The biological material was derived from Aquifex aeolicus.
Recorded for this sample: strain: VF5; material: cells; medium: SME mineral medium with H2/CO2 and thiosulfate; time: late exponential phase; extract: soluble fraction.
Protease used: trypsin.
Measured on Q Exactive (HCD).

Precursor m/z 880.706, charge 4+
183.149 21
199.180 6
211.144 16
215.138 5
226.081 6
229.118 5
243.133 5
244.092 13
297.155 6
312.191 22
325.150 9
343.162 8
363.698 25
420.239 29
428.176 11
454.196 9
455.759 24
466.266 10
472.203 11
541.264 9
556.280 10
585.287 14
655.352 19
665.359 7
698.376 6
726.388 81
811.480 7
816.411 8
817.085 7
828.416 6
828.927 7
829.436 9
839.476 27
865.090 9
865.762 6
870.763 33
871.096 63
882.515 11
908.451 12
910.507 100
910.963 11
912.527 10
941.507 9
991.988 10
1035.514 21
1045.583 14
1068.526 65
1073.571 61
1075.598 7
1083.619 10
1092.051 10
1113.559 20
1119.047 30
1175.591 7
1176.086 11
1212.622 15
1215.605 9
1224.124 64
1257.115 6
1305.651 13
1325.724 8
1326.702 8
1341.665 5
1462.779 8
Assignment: RANVDVAIAYPITPQSETMHLVGDLYAQGYVK
Assignment confidence: almost certain, 99%
Modifications: none; Monoisotopic mass: 3518.7868 Da; Intensity explained: 77%; Cleavages seen: 17 of 31; Protein match: Ferredoxin oxidoreductase alpha subunit (forA2, O67229); Measured neutral mass: 3518.795 Da; Residues whose order the peaks leave open: R1-D5, P14-M19, G23-D24, A27-Q28, G29-K32
Fragment annotation: internal PI-CO at 183.149; internal PI at 211.144; internal IT at 215.138; internal DL at 229.118; internal PIT at 312.191; b7++ at 363.698; b8++ at 420.239; b9++ at 455.759; y4 at 466.266; b5 at 556.280; b6 at 655.352; y6 at 665.359; b7 at 726.388; a8 at 811.480; y22+++ at 816.411; y7 at 828.416; b8 at 839.476; y23+++ at 870.763; y23+++ iso1 at 871.096; a9 at 882.515; b9 at 910.507; y8 at 941.507; a10 at 1045.583; y19++ at 1068.526; b10 at 1073.571; y10 at 1113.559; y20++ at 1119.047; y21++ at 1175.591; y21++ iso1 at 1176.086; y11 at 1212.622; y22-NH3++ at 1215.605; y22++ at 1224.124; y23++ at 1305.651; y12 at 1325.724; y13 at 1462.779